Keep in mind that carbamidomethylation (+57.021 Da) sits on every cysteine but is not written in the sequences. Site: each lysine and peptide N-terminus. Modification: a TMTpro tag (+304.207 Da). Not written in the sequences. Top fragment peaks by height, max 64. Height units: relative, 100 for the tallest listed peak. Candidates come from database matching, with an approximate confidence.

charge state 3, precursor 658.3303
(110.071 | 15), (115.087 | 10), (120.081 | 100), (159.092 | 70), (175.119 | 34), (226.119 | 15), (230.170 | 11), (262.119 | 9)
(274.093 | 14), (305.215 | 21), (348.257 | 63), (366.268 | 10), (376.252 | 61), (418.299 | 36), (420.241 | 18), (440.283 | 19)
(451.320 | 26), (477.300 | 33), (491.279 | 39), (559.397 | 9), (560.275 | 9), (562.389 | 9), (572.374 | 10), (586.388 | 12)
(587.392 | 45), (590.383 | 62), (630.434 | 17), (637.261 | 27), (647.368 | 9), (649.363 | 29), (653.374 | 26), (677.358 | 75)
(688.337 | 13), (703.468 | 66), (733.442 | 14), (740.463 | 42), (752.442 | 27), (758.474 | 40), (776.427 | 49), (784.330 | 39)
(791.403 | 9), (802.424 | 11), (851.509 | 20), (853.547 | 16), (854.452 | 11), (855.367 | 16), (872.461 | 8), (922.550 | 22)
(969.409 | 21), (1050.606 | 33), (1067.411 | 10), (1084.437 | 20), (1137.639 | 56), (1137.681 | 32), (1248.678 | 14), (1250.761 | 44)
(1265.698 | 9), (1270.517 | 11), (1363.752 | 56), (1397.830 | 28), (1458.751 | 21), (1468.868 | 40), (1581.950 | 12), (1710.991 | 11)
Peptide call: ATILWDNAFSEMDR
Match probability: 0.99
Alternative assignments: nothing close
Elemental formula: C81[13C]7H134N20[15N]2O27S
Monoisotopic mass: 1971.9685 Da
Precursor mass error: +0.3 ppm
Bonds covered: 10 of 13
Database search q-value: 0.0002
Neutral mass: 1971.969 Da
Interpreted peaks:
120.08 → F immonium
159.09 → W immonium
175.12 → y1
305.22 → whole tag
348.26 → a1
376.25 → b1
477.30 → b2
562.39 → a3
572.37 → b3-H2O
590.38 → b3
637.26 → y5
703.47 → b4
784.33 → y6
855.37 → y7
969.41 → y8
1067.41 → y9-NH3
1084.44 → y9
1270.52 → y10

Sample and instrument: Biological source: Rattus norvegicus. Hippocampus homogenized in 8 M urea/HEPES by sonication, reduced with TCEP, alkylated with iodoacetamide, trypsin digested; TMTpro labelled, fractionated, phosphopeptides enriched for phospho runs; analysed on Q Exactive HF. The sample: material: hippocampus; time: aged (70 weeks old at start); tmt mix: ethanol gavage and water gavage rats; fraction: 4. The digesting enzyme was trypsin. MS used: Q Exactive HF.